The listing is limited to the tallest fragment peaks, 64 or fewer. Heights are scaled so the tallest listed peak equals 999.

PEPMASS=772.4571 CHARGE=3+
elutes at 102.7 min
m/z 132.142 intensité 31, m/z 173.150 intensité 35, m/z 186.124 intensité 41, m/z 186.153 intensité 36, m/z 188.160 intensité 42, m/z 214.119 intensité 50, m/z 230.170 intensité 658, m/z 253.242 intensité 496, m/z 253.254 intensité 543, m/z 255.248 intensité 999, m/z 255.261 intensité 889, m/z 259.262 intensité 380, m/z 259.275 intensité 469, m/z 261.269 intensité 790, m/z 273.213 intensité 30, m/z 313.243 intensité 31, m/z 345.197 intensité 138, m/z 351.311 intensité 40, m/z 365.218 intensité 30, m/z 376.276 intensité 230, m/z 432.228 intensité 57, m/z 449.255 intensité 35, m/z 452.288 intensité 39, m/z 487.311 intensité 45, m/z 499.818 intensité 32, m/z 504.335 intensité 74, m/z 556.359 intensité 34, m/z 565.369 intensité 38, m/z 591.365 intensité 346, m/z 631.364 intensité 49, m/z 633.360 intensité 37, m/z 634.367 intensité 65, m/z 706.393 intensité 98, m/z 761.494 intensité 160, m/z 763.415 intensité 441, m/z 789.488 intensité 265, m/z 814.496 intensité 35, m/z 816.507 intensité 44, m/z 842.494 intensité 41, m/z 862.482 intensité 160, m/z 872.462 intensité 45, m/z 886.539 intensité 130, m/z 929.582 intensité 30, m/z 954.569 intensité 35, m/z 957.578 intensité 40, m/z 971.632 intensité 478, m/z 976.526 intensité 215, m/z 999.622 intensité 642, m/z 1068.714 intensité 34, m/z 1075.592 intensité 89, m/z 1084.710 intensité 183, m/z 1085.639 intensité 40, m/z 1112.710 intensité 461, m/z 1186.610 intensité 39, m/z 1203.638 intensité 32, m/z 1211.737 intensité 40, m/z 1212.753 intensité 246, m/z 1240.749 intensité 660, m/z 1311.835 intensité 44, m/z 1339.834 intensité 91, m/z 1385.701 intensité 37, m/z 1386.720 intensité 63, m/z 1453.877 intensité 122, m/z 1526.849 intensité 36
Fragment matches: 376.276 y1; 504.335 y2; 591.365 y3; 706.393 y4; 763.415 y5; 862.482 y6; 976.526 y7; 1075.592 y8; 345.197 b1; 432.228 b2; 789.488 b3; 886.539 b4; 999.622 b5; 1112.710 b6; 1339.834 b8; 1453.877 b9; 487.311 y2-NH3; 761.494 a3; 971.632 a5; 1084.710 a6; 1311.835 a8; 452.288 int PIIQ; 230.170 tag ion
Peptide: [TMT6plex]-N[Deamidated]SK[TMT6plex]PIIQVNVGDSQK[TMT6plex]
Estimated confidence: very strong
PTMs: a TMT 6/10/11-plex tag on the N-terminus, deamidation on N1, a TMT 6/10/11-plex tag on K3 and a TMT 6/10/11-plex tag on K15 | Formula: C93[13C]12H178N23[15N]3O31 | Theoretical neutral mass: 2314.3465 Da | Precursor mass error: +1.3 ppm | Cleavages seen: 14 of 14 | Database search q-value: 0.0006 | Observed mass: 2314.349 Da

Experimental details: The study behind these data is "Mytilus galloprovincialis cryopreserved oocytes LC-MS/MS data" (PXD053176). The origin of the sample is Mytilus galloprovincialis. Proteins were digested with trypsin. The data come from LTQ Orbitrap Elite.